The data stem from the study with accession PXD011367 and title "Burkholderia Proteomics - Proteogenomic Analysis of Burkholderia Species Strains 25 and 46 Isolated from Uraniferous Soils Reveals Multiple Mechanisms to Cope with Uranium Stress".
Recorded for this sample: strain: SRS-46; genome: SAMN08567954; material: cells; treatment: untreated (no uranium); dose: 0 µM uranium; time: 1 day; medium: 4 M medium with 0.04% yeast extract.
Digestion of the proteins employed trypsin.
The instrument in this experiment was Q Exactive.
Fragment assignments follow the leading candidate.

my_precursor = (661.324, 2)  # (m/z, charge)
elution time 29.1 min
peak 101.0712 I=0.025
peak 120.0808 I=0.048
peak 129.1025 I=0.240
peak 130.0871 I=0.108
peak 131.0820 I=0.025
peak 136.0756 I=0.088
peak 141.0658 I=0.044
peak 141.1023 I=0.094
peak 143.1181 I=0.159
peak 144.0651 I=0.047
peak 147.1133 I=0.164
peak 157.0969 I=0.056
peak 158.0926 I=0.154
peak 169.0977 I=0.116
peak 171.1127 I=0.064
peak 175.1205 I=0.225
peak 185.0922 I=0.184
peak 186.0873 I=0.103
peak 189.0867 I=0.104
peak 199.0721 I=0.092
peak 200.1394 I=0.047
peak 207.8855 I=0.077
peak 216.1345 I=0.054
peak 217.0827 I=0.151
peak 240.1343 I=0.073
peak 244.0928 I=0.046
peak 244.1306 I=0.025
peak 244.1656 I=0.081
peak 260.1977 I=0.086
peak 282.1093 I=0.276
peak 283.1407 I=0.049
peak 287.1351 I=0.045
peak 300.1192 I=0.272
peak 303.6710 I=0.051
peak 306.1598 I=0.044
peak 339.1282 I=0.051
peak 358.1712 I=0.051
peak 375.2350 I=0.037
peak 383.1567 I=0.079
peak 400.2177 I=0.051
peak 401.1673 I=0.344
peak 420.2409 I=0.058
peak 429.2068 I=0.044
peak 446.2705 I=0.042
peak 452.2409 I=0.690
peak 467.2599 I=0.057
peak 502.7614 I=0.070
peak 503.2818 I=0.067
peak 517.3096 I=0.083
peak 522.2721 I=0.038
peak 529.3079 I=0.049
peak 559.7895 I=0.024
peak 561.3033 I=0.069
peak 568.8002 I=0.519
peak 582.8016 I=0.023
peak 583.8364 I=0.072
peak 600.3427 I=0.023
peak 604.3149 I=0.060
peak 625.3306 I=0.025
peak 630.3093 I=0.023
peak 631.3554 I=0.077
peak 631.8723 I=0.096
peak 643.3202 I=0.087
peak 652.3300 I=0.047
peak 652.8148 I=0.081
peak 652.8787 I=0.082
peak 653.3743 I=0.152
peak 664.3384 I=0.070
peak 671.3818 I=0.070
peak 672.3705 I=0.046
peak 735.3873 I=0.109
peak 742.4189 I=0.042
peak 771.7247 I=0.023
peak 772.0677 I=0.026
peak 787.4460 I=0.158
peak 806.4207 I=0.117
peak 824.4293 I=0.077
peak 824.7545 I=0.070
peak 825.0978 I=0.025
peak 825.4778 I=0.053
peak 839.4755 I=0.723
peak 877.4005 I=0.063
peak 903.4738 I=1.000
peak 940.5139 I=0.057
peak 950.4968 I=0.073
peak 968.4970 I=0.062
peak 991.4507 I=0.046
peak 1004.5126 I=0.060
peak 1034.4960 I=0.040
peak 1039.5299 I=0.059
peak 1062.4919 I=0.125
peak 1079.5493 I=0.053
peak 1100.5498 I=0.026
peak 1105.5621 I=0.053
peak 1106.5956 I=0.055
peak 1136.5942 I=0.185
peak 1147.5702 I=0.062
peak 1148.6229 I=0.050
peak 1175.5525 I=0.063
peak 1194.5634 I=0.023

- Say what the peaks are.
  y1-NH3	158.0926
y1	175.1205
a2	189.0867
b2-H2O	199.0721
b2	217.0827
internal PAA	240.1343
b3-H2O	300.1192
y3	375.2350
b4-H2O	401.1673
y9-CH4SO²⁺	420.2409
y4	446.2705
y9²⁺	452.2409
y10²⁺	502.7614
y5	517.3096
y6-CH4SO	600.3427
parent-H2O²⁺	652.3300
parent-NH3²⁺	652.8148
y6	664.3384
y7-CH4SO	671.3818
y7	735.3873
y8-CH4SO	742.4189
y8	806.4207
y9-CH4SO	839.4755
y9	903.4738
y10	1004.5126
y11	1105.5621

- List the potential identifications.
  1. DTTTPAAM(ox)AASLR - 0.99

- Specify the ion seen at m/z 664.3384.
  It is y6 at m/z 664.3384: the last 6 residues (MAASLR), charge 1+.

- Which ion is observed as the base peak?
  Assignment for m/z 903.4738: y9, i.e. the last 9 residues (PAAMAASLR), charge 1+.